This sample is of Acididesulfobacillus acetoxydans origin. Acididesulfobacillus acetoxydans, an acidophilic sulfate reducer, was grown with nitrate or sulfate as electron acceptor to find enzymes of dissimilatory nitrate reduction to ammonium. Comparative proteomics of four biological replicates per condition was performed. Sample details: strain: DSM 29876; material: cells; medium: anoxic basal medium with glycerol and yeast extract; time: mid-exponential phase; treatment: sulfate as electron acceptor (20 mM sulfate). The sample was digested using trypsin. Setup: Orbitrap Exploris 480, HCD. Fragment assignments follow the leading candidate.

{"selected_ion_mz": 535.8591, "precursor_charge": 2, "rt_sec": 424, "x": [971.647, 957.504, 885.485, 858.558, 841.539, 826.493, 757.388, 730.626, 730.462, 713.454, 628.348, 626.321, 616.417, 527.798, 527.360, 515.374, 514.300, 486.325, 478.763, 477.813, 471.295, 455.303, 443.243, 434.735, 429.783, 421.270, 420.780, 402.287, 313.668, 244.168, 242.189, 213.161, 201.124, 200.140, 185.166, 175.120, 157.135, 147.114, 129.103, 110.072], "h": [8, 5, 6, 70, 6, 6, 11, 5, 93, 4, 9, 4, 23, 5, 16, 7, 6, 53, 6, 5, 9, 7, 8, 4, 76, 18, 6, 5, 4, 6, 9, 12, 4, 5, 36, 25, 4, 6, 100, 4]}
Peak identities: y1 +R (175.120); y3 +VK (402.287); y4 +L (515.374); y5 +T (616.417); y6 +N (730.462); y7 +K (858.558); y7 2+ (429.783); y8 +L (971.647); y8 2+ (486.325); b2 +VL (213.161); b4 +KN (455.303); y7-NH3 (841.539); y7-H2O 2+ (420.780); y7-NH3 2+ (421.270); y8-NH3 2+ (477.813); a2 (185.166); internal LK (242.189)
Putative IDs:
1. VLKNTLVKR - 0.99
Chemical formula: C48H91N15O12 | Calculated mass: 1069.6972 Da | Precursor error: +6.0 ppm | Matched intensity: 66% | Backbone bonds with an ion: 7 of 8 | Protein: Large ribosomal subunit protein uL10 (rplJ, A0A8S0WWA0) | Observed mass: 1069.704 Da
Apparently also in the isolation window: IAKENPELR, 2+, precursor 535.31. Ions: y4 (514.300); y5 (628.348); y6 (757.388); y7 (885.485)